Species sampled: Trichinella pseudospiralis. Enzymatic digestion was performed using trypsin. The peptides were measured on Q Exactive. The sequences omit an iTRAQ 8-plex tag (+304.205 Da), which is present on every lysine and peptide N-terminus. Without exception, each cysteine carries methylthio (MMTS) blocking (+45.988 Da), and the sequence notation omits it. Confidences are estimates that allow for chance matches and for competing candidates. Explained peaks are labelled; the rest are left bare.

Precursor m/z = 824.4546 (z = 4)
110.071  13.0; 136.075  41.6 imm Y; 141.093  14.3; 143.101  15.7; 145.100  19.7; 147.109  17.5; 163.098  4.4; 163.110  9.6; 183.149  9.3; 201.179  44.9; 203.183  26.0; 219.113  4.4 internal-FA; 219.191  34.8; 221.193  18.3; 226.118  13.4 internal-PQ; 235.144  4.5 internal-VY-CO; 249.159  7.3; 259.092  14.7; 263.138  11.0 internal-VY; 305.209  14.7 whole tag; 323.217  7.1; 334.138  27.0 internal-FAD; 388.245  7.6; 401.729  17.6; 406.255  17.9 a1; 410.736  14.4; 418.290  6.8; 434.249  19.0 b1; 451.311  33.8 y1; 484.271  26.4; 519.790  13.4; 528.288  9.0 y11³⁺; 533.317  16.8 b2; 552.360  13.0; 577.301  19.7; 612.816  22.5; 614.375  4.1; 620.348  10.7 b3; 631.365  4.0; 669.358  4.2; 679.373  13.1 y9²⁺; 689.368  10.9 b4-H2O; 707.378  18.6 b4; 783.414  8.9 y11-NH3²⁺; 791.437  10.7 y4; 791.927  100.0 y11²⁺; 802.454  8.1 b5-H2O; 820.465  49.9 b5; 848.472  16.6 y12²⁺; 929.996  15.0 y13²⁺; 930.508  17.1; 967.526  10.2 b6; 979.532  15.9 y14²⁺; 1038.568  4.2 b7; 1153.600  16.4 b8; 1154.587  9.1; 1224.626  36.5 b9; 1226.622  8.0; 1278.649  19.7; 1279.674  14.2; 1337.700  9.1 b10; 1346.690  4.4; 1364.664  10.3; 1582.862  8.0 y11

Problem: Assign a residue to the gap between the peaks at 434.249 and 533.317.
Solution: The gap amounts to 99.068; the matching residue is valine (V) at residue mass 99.068.

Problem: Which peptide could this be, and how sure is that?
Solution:
1. EVSSLFADAIVYIPQGQRPQPNEK: 0.99

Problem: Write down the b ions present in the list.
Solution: b1, b2, b3, b4, b5, b6, b7, b8, b9 and b10.

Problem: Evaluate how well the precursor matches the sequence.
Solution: We calculate m/z 824.4540, so the error is +0.7 ppm.

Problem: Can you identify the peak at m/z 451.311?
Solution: The ion y1 gives the peak at m/z 451.311; it corresponds to the last residue (K), charge 1+.